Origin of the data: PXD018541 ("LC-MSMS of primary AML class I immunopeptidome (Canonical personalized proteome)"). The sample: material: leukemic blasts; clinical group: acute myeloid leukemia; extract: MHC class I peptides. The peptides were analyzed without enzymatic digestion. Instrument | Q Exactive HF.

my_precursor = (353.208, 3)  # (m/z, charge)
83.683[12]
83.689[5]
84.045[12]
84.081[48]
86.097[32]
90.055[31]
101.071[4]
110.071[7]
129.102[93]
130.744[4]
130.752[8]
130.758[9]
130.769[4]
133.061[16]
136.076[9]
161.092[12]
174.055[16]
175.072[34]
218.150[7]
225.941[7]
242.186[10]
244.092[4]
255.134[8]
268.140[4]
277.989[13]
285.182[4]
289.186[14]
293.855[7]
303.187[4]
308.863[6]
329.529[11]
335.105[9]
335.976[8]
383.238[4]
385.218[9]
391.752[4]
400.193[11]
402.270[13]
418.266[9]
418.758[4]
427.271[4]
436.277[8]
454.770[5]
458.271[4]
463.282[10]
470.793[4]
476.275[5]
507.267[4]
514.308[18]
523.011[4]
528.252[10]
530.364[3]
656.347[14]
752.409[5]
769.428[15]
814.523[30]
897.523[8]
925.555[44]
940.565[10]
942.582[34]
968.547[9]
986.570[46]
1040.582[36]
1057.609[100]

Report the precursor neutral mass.
1056.602 Da, which is the difference m/z − 1.00728 multiplied by 3.

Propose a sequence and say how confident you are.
{"DQRQKIKAA": "99%"}

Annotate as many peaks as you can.
ion	m/z
imm. Q-NH3	84.045
imm. K-NH3	84.081
imm. L/I	86.097
y1	90.055
imm. Q	101.071
y2	161.092
b2	244.092
y3	289.186
b6 2+	385.218
b3	400.193
y4	402.270
y8-NH3 2+	463.282
b8-NH3 2+	476.275
b4	528.252
y5	530.364
b5	656.347
b6-NH3	752.409
b6	769.428
y7	814.523
b7	897.523
y8-NH3	925.555
y8	942.582
precursor	1057.609

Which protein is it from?
Annexin A7 (ANXA7, P20073), residues 218 to 226.

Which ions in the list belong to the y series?
y1, y2, y3, y4, y5, y7 and y8.